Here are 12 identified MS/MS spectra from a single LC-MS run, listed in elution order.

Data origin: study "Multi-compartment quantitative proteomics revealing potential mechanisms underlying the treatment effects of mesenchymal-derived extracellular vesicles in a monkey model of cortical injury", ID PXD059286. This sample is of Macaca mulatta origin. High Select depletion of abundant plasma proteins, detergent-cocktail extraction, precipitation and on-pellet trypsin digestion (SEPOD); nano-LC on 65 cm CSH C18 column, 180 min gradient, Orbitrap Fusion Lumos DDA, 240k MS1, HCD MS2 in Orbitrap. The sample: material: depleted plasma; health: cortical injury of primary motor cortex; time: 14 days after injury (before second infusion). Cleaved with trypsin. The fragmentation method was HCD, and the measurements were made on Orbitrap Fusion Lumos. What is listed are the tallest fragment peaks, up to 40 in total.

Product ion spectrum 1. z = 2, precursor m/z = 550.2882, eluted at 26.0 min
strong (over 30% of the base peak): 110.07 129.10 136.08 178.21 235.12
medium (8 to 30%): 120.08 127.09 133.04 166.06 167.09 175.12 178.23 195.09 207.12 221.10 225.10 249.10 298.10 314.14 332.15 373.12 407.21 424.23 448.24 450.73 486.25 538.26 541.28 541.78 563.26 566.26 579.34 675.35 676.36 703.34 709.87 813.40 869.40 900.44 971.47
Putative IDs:
  KASHLDC[Carbamidomethyl]IR - 0.99
PTMs: carbamidomethylation on C7; Theoretical neutral mass: 1098.5604 Da; Share of listed intensity explained: 45%; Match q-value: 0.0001
Labelled peaks: 175.12 is y1, 448.24 is y3, 563.26 is y4, 676.36 is y5, 813.40 is y6, 407.21 is y6++, 900.44 is y7, 450.73 is y7++, 971.47 is y8, 486.25 is y8++, 424.23 is b4, 541.28 is prec-H2O++, 541.78 is prec-NH3++, 225.10 is internal SH, 110.07 is immonium H, 133.04 is immonium C(cam)

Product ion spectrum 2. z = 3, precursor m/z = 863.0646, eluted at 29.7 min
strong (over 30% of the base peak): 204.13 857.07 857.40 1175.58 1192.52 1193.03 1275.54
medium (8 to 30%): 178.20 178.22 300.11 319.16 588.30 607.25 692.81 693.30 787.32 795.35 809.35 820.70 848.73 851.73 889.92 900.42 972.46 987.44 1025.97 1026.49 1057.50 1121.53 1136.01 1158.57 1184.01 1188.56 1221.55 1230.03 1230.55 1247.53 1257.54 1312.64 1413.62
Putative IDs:
  C[Carbamidomethyl]RSGYYLSSNSHPLRTTC[Carbamidomethyl]QDGK - 0.90
PTMs: carbamidomethylation on C1 and carbamidomethylation on C18; Theoretical neutral mass: 2586.1704 Da; Share of listed intensity explained: 65%; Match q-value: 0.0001
Labelled peaks: 204.13 is y2, 319.16 is y3, 607.25 is y5, 809.35 is y7, 1175.58 is y10, 588.30 is y10++, 1312.64 is y11, 1136.01 is y20++, 787.32 is b6, 900.42 is b7, 987.44 is b8, 1275.54 is b11, 889.92 is b15++, 1192.52 is b20++, 1158.57 is y10-NH3, 300.11 is b2-NH3, 1257.54 is b11-H2O, 1184.01 is b20-NH3++, 857.07 is prec-H2O+++, 857.40 is prec-NH3+++, 1193.03 is b20++ iso1

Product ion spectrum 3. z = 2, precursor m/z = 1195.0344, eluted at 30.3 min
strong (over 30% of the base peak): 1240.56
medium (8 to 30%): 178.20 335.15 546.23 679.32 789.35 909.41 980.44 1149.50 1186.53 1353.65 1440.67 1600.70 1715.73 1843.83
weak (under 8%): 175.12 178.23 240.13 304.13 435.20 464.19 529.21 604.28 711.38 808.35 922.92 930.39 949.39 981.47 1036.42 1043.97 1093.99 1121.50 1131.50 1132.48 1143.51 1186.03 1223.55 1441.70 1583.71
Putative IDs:
  MATNQKDC[Carbamidomethyl]SLPYATESKEC[Carbamidomethyl]R - 0.99
PTMs: carbamidomethylation on C8 and carbamidomethylation on C19; Theoretical neutral mass: 2388.0508 Da; Share of listed intensity explained: 84%; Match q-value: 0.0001
Labelled peaks: 175.12 is y1, 335.15 is y2, 464.19 is y3, 679.32 is y5, 808.35 is y6, 909.41 is y7, 980.44 is y8, 1143.51 is y9, 1240.56 is y10, 1353.65 is y11, 1440.67 is y12, 1600.70 is y13, 1715.73 is y14, 1843.83 is y15, 1093.99 is y18++, 304.13 is b3, 546.23 is b5, 789.35 is b7, 949.39 is b8, 1036.42 is b9, 1149.50 is b10, 1223.55 is y10-NH3, 529.21 is b5-NH3, 1131.50 is b10-H2O, 1132.48 is b10-NH3, 1121.50 is a10, 1186.03 is prec-H2O++, 1186.53 is prec-NH3++

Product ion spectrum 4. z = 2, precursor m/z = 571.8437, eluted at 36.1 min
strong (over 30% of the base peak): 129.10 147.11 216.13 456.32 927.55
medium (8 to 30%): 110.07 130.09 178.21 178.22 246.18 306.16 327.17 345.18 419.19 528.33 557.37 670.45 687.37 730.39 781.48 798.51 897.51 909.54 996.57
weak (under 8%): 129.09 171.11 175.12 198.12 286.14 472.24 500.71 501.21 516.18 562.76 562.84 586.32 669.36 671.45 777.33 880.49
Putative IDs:
  SKEQLTPLVK - 0.99
PTMs: none; Theoretical neutral mass: 1141.6707 Da; Share of listed intensity explained: 81%; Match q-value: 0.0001
Labelled peaks: 147.11 is y1, 246.18 is y2, 456.32 is y4, 557.37 is y5, 670.45 is y6, 798.51 is y7, 927.55 is y8, 528.33 is y9++, 216.13 is b2, 345.18 is b3, 586.32 is b5, 687.37 is b6, 897.51 is b8, 996.57 is b9, 129.10 is y1-H2O, 130.09 is y1-NH3, 781.48 is y7-NH3, 909.54 is y8-H2O, 198.12 is b2-H2O, 327.17 is b3-H2O, 669.36 is b6-H2O, 880.49 is b8-NH3, 562.84 is prec-H2O++, 472.24 is internal EQLT

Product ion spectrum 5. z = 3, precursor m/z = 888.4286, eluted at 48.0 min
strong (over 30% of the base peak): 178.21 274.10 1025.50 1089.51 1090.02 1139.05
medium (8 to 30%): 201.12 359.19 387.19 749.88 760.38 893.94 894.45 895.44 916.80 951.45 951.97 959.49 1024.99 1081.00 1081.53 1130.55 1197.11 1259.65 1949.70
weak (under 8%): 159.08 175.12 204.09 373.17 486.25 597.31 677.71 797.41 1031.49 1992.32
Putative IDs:
  TGDIVEFDC[Carbamidomethyl]KYGYRPTKSHSFR - 0.90
PTMs: carbamidomethylation on C9; Theoretical neutral mass: 2662.2598 Da; Share of listed intensity explained: 64%; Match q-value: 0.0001
Labelled peaks: 175.12 is y1, 959.49 is y8, 749.88 is y12++, 893.94 is y14++, 951.45 is y15++, 1024.99 is y16++, 1089.51 is y17++, 1139.05 is y18++, 159.08 is b2, 274.10 is b3, 387.19 is b4, 486.25 is b5, 1081.00 is y17-NH3++, 1130.55 is y18-NH3++, 359.19 is a4, 894.45 is y14++ iso1, 1090.02 is y17++ iso1

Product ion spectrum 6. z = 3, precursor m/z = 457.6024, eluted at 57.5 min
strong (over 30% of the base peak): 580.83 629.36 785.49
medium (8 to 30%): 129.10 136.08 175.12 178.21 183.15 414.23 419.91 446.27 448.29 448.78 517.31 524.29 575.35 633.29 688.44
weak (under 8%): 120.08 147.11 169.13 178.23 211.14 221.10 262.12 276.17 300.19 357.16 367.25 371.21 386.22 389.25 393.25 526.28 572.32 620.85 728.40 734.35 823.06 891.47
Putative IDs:
  IPLRYPNAGLTR - 0.99
PTMs: none; Theoretical neutral mass: 1369.7830 Da; Share of listed intensity explained: 56%; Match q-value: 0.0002
Labelled peaks: 175.12 is y1, 276.17 is y2, 389.25 is y3, 446.27 is y4, 517.31 is y5, 728.40 is y7, 891.47 is y8, 524.29 is y9++, 580.83 is y10++, 629.36 is y11++, 419.91 is y11+++, 211.14 is b2, 572.32 is y10-NH3++, 620.85 is y11-NH3++, 183.15 is a2, 367.25 is internal PLR, 136.08 is immonium Y

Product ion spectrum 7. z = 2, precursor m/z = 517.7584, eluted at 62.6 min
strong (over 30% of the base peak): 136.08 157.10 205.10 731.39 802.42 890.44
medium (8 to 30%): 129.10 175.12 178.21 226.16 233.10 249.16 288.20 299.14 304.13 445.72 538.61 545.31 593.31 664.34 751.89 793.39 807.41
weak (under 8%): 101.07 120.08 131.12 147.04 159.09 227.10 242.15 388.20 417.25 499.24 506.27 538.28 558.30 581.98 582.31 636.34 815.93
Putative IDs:
  TMAWQEIR - 0.99
PTMs: none; Theoretical neutral mass: 1033.5015 Da; Share of listed intensity explained: 41%; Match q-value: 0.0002
Labelled peaks: 175.12 is y1, 288.20 is y2, 417.25 is y3, 545.31 is y4, 731.39 is y5, 802.42 is y6, 233.10 is b2, 304.13 is b3, 205.10 is a2, 101.07 is immonium Q, 159.09 is immonium W

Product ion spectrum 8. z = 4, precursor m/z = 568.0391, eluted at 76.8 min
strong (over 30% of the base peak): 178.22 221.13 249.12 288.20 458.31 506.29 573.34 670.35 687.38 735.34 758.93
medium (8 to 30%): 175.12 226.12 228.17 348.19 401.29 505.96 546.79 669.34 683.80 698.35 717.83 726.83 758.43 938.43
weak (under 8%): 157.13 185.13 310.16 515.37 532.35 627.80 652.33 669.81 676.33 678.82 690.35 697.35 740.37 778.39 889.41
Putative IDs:
  TFVKSMEDKGMTNINDGLLR - 0.99
PTMs: none; Theoretical neutral mass: 2268.1242 Da; Share of listed intensity explained: 66%; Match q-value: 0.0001
Labelled peaks: 175.12 is y1, 288.20 is y2, 401.29 is y3, 458.31 is y4, 573.34 is y5, 687.38 is y6, 249.12 is b2, 348.19 is b3, 938.43 is b8, 627.80 is b11++, 735.34 is b13++, 670.35 is y6-NH3, 669.81 is b12-NH3++, 726.83 is b13-NH3++, 221.13 is a2, 228.17 is internal VK

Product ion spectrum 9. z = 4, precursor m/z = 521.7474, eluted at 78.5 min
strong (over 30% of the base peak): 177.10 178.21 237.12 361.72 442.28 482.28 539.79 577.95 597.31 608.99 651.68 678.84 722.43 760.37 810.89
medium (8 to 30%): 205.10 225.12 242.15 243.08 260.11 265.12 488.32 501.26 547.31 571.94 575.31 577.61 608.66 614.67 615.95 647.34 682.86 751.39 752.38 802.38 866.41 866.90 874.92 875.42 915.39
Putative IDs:
  GFMQTYYDDHLRDLGPR - 0.99
PTMs: none; Theoretical neutral mass: 2082.9582 Da; Share of listed intensity explained: 54%; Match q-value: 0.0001
Labelled peaks: 442.28 is y4, 482.28 is y8++, 539.79 is y9++, 597.31 is y10++, 678.84 is y11++, 760.37 is y12++, 810.89 is y13++, 874.92 is y14++, 205.10 is b2, 802.38 is y13-NH3++, 866.41 is y14-NH3++, 177.10 is a2, 237.12 is internal TY-CO, 260.11 is internal MQ, 265.12 is internal TY, 875.42 is y14++ iso1

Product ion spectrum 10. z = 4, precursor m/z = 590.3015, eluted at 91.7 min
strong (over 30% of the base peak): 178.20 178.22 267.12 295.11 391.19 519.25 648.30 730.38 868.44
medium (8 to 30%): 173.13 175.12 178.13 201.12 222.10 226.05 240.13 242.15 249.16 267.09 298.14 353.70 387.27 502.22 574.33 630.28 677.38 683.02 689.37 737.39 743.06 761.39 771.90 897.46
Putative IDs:
  MYLQKGFPIKEDFLEQSER - 0.90
PTMs: none; Theoretical neutral mass: 2357.1726 Da; Share of listed intensity explained: 58%; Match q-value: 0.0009
Labelled peaks: 175.12 is y1, 391.19 is y3, 519.25 is y4, 648.30 is y5, 761.39 is y6, 743.06 is y18+++, 295.11 is b2, 868.44 is b7, 502.22 is y4-NH3, 630.28 is y5-H2O, 267.12 is a2, 242.15 is internal LQ, 730.38 is internal PIKEDF

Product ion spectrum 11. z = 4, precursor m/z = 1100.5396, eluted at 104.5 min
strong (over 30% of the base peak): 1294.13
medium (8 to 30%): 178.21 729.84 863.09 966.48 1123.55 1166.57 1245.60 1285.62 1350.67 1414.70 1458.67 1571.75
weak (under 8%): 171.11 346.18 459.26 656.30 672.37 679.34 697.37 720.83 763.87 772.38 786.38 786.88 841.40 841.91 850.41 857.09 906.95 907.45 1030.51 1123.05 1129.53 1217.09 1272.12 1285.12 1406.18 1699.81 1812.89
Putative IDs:
  TPFITHPGYDTGNGIQLPGTSGQQPTVGQQMIFEEHGFRR - 0.90
PTMs: none; Theoretical neutral mass: 4398.1240 Da; Share of listed intensity explained: 87%; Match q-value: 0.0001
Labelled peaks: 672.37 is y5, 966.48 is y16++, 1030.51 is y17++, 1123.05 is y19++, 1166.57 is y20++, 1217.09 is y21++, 1245.60 is y22++, 1294.13 is y23++, 863.09 is y23+++, 1350.67 is y24++, 1414.70 is y25++, 346.18 is b3, 459.26 is b4, 697.37 is b6, 1129.53 is b10, 1458.67 is b14, 729.84 is b14++, 1571.75 is b15, 786.38 is b15++, 1699.81 is b16, 850.41 is b16++, 1812.89 is b17, 906.95 is b17++, 1285.12 is y23-H2O++, 1285.62 is y23-NH3++, 1406.18 is y25-NH3++, 720.83 is b14-H2O++, 841.40 is b16-H2O++, 171.11 is a2, 786.88 is b15++ iso1, 841.91 is b16-H2O++ iso1, 907.45 is b17++ iso1, 1123.55 is y19++ iso1

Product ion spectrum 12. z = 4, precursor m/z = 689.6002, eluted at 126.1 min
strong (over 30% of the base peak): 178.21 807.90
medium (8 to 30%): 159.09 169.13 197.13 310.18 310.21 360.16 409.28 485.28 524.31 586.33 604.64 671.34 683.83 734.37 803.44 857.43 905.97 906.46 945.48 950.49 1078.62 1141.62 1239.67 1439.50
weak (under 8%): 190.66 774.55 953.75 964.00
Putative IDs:
  GKWLTPFDPVFTEADTFHLDKYK - 0.90
PTMs: none; Theoretical neutral mass: 2754.3694 Da; Share of listed intensity explained: 51%; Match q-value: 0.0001
Labelled peaks: 310.18 is y2, 803.44 is y6, 950.49 is y7, 683.83 is y11++, 734.37 is y12++, 807.90 is y13++, 857.43 is y14++, 905.97 is y15++, 485.28 is b4, 586.33 is b5, 945.48 is b8, 1141.62 is b10, 169.13 is internal PV-CO, 197.13 is internal PV, 360.16 is internal PFD, 159.09 is immonium W